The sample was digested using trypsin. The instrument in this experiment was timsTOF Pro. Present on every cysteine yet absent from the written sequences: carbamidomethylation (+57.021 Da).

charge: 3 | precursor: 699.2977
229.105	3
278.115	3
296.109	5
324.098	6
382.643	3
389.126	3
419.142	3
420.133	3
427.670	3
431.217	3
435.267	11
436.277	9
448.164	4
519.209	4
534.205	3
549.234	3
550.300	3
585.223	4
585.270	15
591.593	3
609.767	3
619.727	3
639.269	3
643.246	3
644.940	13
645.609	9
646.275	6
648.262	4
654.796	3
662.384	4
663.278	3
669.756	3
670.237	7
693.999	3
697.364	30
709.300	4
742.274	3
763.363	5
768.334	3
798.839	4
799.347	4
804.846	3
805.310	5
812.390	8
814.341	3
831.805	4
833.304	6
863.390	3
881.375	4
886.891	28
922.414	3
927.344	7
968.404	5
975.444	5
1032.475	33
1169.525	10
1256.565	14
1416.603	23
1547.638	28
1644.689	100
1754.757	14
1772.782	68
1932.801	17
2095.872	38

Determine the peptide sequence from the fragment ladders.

The uncharged mass of the precursor at m/z 699.2977 (3+) is 2094.871 Da.

y-ion series, C-terminus onward, starting at 19.018 (water plus a proton):
y ion 435.267: +416.249 = a gap of unknown composition
y ion 550.300: +115.033 = D
y ion 697.364: +147.064 = F
y ion 812.390: +115.026 = D
y ion 975.444: +163.054 = Y
y ion 1032.475: +57.031 = G
y ion 1169.525: +137.050 = H
y ion 1256.565: +87.040 = S
y ion 1416.603: +160.038 = C(+57.02)
y ion 1547.638: +131.035 = M
y ion 1644.689: +97.051 = P
y ion 1772.782: +128.093 = K
y ion 1932.801: +160.019 = C(+57.02)
MH+ minus the last y ion: 163.08 = Y

Starting from a proton (1.007), the b series reads from the N-terminus:
b2 324.098: +323.091 = possibly C(+57.02) + Y (order not shown)
b ion 927.344: +603.246 = a gap of unknown composition

That gives YCKPMCSHGYDFD[416.249]; these steps do not settle the rest.

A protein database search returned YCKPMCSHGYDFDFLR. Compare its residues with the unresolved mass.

FLR accounts for the 416.249 gap (calc. 416.254).
Peptide mass: 2094.875 Da (calculated).

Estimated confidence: 99%
Fragment matches:
1644.689 y13+
1772.782 y14+
2095.872 prec+
1032.475 y8+
697.364 y5+
1547.638 y12+
886.891 y14++
1416.603 y11+
1932.801 y15+
585.270 y9++
1256.565 y10+
1754.757 y14-H2O+
644.940 y15+++
435.267 y3+
1169.525 y9+
812.390 y6+
670.237 internal-PMCSHG
927.344 b7+
324.098 b2+
296.109 a2+
975.444 y7+
814.341 y13-NH3++
550.300 y4+